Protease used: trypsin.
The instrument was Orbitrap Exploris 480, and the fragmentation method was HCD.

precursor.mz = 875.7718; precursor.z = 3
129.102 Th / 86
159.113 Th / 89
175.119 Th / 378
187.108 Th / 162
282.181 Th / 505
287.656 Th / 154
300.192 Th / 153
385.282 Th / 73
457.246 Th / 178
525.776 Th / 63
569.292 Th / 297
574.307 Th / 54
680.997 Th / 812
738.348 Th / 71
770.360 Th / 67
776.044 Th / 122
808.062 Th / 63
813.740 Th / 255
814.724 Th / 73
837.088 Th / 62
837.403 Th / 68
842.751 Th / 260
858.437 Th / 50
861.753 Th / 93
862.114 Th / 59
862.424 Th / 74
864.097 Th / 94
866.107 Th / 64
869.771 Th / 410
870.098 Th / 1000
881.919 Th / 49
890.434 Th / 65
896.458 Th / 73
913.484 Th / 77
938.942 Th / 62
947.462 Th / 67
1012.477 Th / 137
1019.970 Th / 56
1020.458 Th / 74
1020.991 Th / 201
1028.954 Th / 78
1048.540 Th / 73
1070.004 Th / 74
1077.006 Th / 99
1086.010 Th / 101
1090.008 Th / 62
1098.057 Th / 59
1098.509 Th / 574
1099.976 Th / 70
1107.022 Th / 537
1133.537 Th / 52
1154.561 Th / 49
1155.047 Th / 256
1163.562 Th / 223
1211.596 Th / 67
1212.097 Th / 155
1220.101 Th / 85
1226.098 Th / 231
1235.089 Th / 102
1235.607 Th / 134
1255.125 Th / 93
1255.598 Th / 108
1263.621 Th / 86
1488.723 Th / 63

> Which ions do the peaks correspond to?
175.119 y1+ +R | 574.307 y4+ +RNE | 287.656 y4++ | 913.484 y7+ +PLE | 457.246 y7++ | 525.776 y8++ +H | 569.292 y9++ +S | 890.434 y14++ | 947.462 y15++ +N | 1020.991 y16++ +F | 1107.022 y18++ +GD | 1163.562 y19++ +I | 776.044 y19+++ | 1220.101 y20++ +L | 813.740 y20+++ | 1263.621 y21++ +S | 842.751 y21+++ | 187.108 b2+ +VS | 300.192 b3+ +L | 1488.723 b13+ | 1226.098 b21++ | 896.458 y7-NH3+ | 881.919 y14-NH3++ | 938.942 y15-NH3++ | 1012.477 y16-NH3++ | 1098.509 y18-NH3++ | 1154.561 y19-H2O++ | 1155.047 y19-NH3++ | 1211.596 y20-NH3++ | 282.181 b3-H2O+ | 159.113 a2+ | 869.771 precursor-H2O+++ | 870.098 precursor-NH3+++ | 1212.097 y20-NH3++ M+1

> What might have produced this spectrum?
#1 VSLIGDFNGWNRESHPLERNER | 99%